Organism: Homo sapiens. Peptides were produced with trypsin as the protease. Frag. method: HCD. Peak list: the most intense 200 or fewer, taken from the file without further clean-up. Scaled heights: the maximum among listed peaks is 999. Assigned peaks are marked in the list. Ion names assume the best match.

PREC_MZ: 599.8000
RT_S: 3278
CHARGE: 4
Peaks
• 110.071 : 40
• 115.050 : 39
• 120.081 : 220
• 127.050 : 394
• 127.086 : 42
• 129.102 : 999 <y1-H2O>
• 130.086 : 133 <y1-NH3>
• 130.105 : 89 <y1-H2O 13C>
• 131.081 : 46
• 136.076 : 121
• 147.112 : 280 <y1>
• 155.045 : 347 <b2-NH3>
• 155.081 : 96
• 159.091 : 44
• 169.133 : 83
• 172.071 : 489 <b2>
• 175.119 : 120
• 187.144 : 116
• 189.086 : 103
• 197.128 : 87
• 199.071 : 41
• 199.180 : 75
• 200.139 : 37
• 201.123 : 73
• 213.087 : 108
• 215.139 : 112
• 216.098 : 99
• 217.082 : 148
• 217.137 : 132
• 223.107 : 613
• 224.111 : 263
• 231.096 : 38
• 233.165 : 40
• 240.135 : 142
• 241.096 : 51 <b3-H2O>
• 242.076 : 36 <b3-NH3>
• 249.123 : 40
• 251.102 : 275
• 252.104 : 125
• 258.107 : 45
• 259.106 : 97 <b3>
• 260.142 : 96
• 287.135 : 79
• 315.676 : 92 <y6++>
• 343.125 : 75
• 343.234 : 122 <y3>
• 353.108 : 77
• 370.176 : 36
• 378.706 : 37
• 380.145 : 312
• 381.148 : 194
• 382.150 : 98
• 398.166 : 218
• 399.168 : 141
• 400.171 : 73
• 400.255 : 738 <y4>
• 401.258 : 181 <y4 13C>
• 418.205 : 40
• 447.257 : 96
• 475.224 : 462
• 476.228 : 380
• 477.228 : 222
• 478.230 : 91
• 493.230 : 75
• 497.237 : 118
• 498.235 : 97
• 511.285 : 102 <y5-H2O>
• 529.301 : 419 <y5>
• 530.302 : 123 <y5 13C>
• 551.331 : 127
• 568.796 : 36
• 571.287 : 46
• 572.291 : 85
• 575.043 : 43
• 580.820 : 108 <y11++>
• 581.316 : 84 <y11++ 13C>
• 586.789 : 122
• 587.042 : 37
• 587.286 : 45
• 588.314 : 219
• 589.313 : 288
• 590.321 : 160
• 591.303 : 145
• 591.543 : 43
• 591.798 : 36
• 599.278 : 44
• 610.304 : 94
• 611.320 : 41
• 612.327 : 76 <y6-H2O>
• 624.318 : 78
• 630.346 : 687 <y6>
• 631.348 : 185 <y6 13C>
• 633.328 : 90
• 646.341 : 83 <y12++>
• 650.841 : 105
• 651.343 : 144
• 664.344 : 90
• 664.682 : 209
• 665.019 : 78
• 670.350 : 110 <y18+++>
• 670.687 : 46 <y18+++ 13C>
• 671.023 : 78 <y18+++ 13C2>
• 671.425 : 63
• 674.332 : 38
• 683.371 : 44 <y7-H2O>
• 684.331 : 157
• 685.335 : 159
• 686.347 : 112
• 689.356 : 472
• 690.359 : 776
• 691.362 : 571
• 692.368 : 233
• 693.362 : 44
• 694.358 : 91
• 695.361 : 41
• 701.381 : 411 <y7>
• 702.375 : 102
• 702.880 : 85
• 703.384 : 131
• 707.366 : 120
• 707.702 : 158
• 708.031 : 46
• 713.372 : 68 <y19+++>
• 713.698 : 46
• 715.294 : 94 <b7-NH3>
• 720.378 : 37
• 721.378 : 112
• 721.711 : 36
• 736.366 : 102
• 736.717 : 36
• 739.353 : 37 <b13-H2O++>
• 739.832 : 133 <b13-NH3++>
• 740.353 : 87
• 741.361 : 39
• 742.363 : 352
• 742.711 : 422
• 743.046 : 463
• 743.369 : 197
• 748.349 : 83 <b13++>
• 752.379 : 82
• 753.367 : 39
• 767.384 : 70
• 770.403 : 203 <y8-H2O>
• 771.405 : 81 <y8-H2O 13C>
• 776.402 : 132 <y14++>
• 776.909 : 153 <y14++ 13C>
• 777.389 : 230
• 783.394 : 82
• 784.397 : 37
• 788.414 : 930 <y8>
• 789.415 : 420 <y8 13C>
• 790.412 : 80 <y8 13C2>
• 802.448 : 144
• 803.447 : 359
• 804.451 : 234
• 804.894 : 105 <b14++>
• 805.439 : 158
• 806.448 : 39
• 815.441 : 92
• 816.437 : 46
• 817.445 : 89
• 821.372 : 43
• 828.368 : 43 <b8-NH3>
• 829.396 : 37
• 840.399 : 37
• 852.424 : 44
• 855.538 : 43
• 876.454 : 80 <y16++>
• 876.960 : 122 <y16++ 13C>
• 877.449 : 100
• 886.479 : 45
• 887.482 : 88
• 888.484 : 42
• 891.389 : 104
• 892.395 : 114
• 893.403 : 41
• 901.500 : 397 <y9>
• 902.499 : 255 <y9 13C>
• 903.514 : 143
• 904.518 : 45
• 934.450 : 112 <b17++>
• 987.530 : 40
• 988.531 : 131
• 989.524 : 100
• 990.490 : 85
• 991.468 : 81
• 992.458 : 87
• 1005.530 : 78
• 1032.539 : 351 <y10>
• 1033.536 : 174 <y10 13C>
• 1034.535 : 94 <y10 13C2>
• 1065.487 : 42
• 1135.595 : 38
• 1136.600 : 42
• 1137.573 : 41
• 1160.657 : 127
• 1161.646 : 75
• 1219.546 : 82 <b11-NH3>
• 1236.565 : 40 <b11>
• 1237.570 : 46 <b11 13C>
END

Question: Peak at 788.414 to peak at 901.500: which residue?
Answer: The gap comes to 113.086. The residue that fits is leucine or isoleucine (L/I), residue mass 113.084.

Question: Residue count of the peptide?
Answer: 22 residues in total.

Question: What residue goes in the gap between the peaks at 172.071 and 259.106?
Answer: Peak-to-peak difference 87.035; matches serine (S), residue mass 87.032.

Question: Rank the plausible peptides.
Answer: GNSEEKSLM[Oxidation]IMKMISATEGPVK [90%]; or GNSEEKSLMIM[Oxidation]KMISATEGPVK [10%]